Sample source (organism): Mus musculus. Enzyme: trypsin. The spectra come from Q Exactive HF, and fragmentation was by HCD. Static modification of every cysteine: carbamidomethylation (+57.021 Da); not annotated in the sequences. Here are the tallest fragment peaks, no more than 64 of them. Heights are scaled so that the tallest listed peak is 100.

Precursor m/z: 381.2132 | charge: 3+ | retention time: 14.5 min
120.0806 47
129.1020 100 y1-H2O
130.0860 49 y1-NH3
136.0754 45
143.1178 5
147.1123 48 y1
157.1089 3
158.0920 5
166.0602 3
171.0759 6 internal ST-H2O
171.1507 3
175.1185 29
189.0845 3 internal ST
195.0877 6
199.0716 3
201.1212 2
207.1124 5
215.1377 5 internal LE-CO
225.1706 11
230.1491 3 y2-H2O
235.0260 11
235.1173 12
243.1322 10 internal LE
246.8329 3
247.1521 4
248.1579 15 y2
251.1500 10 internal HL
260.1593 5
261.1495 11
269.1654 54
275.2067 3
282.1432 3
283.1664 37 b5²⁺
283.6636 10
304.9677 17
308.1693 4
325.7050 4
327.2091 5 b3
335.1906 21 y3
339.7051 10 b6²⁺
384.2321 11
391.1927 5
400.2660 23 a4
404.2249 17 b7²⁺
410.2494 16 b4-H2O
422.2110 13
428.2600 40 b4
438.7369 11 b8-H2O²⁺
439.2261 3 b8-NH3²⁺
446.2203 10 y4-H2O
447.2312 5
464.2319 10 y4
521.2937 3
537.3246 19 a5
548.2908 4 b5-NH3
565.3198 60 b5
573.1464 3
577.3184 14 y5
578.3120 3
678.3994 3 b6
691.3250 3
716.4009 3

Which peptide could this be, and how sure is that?
RIGTHLESTK
Probability: 99%
Runners-up: nothing close